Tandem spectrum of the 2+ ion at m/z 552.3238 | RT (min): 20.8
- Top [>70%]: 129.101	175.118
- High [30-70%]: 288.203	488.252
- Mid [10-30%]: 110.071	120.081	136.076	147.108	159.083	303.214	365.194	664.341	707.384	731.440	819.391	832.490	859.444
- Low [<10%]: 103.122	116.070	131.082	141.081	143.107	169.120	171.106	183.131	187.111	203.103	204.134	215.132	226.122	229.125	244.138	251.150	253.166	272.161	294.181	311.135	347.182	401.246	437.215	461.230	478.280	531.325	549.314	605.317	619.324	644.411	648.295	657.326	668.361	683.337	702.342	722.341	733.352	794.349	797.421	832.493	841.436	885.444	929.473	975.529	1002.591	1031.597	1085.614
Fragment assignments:
ion	m/z
a2	131.082
y1	175.118
b3	272.161
y2	303.214
y4	531.325
y5	644.411
y6	731.440
y7	832.490
y9	1002.591
Putative peptide: TGLTSLIDKR (confidence 99%)
Modifications: none
Calculated monoisotopic mass: 1102.6346 Da
Matched intensity: 21%
Bond coverage: 7 of 9
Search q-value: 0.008
Order taken from the database: G2-L3, I7-D8

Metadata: Proteins were proteolysed with trypsin.